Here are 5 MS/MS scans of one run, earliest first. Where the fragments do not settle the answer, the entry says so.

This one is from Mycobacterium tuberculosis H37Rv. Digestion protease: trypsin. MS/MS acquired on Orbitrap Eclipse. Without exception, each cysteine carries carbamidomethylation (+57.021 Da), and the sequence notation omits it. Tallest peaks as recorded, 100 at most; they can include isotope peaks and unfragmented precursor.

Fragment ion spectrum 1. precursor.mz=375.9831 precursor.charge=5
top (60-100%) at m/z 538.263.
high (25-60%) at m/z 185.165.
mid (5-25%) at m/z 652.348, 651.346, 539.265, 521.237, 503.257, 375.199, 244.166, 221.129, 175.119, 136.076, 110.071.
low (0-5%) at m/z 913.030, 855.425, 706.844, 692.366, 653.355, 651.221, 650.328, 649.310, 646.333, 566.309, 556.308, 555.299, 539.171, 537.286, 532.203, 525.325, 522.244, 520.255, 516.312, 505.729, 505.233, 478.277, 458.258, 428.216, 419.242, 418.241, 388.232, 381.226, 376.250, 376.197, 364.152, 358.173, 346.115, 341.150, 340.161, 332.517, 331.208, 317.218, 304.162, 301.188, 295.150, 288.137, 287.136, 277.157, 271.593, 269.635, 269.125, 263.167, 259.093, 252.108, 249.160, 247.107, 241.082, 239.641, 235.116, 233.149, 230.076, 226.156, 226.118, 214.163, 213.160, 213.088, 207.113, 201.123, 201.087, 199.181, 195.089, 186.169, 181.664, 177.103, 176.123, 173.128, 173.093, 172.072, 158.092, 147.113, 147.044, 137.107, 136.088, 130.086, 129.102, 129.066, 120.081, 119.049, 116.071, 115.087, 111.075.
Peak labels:
175.119 → y1
331.208 → y3
418.241 → y4
555.299 → y5
692.366 → y6
855.425 → y7
428.216 → y7²⁺
158.092 → y1-NH3
537.286 → y5-H2O
115.087 → a2
129.066 → int(AG)
195.089 → int(GH)
249.160 → int(LY-CO)
252.108 → int(GGH)
277.157 → int(LY)
110.071 → H immonium
136.076 → Y immonium
111.075 → H immonium 13C
176.123 → y1 13C
419.242 → y4 13C
556.308 → y5 13C
Ranked matches: {"AAAGGHPCQGLYHHSVGR as its M+1 isotope": "90%"}

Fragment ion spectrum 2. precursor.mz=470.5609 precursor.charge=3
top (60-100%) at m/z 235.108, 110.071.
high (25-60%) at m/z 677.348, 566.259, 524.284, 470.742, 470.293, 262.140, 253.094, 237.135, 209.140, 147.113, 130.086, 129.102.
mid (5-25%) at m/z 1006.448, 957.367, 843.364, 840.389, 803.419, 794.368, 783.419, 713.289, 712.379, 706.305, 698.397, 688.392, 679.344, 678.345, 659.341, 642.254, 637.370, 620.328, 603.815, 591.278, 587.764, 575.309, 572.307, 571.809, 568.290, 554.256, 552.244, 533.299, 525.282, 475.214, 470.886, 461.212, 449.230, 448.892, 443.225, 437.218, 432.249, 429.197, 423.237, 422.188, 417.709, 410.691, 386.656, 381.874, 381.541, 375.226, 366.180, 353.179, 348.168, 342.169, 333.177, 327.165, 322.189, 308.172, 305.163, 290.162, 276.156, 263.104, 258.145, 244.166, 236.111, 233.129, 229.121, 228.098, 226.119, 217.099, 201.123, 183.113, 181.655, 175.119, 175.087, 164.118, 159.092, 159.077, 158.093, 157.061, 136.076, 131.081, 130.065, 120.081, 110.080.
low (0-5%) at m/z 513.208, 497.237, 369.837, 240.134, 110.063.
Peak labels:
175.119 → y1
322.189 → y2
423.237 → y3
524.284 → y4
637.370 → y5
603.815 → y9²⁺
386.656 → b6²⁺
158.093 → y1-NH3
305.163 → y2-NH3
571.809 → y9-CH4SO²⁺
448.892 → prec-CH4SO³⁺
110.071 → H immonium
120.081 → F immonium
449.230 → prec-CH4SO³⁺ 13C
572.307 → y9-CH4SO²⁺ 13C
Ranked matches: {"SDHRM(ox)EITTFR as its M+1 isotope": "95%"}

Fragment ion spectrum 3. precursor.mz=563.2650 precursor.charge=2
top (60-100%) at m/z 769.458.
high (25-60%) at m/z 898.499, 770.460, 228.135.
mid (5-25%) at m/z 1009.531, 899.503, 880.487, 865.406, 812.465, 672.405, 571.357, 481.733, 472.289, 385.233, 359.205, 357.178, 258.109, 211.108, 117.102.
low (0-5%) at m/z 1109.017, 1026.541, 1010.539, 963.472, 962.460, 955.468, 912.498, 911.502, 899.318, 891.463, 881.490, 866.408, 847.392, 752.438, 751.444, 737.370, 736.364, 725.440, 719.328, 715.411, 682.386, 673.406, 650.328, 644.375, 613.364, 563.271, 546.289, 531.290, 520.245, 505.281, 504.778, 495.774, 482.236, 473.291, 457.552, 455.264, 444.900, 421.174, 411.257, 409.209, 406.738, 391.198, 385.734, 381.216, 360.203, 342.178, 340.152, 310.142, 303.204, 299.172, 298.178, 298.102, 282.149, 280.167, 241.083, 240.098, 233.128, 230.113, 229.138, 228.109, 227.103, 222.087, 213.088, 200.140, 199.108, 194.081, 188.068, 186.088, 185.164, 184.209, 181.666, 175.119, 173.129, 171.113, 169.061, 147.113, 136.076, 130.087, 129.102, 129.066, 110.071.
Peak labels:
147.113 → y1
303.204 → y3
546.289 → y5
736.364 → y6
865.406 → y7
962.460 → y8
481.733 → y8²⁺
129.102 → y1-H2O
130.087 → y1-NH3
847.392 → y7-H2O
233.128 → a2
136.076 → Y immonium
482.236 → y8²⁺ 13C
737.370 → y6 13C
866.408 → y7 13C
963.472 → y8 13C
Ranked matches: {"YPEW(kyn)NEGVK": "40%", "another sequence or form": "60%"}

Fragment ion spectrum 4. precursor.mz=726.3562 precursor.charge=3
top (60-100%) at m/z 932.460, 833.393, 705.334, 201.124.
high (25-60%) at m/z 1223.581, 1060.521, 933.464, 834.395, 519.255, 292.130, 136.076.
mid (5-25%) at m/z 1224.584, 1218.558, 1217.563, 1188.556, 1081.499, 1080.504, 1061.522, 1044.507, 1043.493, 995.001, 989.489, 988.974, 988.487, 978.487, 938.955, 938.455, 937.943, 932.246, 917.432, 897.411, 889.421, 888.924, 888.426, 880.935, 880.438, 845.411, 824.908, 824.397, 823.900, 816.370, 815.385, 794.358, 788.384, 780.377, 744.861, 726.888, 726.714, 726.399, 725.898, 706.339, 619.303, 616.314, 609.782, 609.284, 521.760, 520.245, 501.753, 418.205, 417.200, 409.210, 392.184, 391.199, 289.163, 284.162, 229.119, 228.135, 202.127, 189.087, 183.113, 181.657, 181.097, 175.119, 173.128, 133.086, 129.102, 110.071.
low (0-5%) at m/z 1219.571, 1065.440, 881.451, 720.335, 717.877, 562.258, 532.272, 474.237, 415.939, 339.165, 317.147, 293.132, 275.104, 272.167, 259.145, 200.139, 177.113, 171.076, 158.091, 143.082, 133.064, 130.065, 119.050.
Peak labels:
175.119 → y1
616.314 → y6
788.384 → y8
917.432 → y9
1080.504 → y10
1217.563 → y11
609.284 → y11²⁺
744.861 → y14²⁺
780.377 → y15²⁺
823.900 → y16²⁺
880.438 → y17²⁺
937.943 → y18²⁺
189.087 → b2
417.200 → b4
158.091 → y1-NH3
815.385 → y16-NH3²⁺
171.076 → b2-H2O
284.162 → b3-H2O
317.147 → int(SAGT)
110.071 → H immonium
136.076 → Y immonium
609.782 → y11²⁺ 13C
824.397 → y16²⁺ 13C
880.935 → y17²⁺ 13C
1081.499 → y10 13C
1218.558 → y11 13C
1219.571 → y11 13C2
Ranked matches: {"STIDISAGTIHYEATGPETGR as its M+1 isotope": "90%"}

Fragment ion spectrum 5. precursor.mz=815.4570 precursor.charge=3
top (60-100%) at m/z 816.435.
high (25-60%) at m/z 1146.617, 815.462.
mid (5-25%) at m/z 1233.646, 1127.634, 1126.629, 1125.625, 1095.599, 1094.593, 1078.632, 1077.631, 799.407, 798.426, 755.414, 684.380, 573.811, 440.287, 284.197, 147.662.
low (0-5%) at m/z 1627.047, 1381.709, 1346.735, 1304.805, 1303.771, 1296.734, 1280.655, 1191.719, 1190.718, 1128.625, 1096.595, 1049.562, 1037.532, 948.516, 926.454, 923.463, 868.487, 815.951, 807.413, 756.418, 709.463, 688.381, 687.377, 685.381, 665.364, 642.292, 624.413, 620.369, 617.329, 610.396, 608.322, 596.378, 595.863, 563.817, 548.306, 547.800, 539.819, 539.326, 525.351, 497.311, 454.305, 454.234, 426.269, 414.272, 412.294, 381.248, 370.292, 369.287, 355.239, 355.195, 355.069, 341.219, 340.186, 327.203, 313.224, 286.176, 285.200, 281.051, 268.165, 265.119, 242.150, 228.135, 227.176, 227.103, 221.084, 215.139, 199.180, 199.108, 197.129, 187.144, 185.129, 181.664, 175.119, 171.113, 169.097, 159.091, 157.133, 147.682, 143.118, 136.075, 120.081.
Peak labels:
175.119 → y1
684.380 → y7
755.414 → y8
1094.593 → y11
547.800 → y11²⁺
1280.655 → y13
1381.709 → y14
171.113 → b2
242.150 → b3
341.219 → b4
454.305 → b5
596.378 → b7
709.463 → b8
143.118 → a2
313.224 → a4
159.091 → W immonium
548.306 → y11²⁺ 13C
685.381 → y7 13C
756.418 → y8 13C
1095.599 → y11 13C
1096.595 → y11 13C2
Ranked matches: {"AVAVLAALPAWTGEPELAPAAQAAR": "90%"}
Precursor error: +11.0 ppm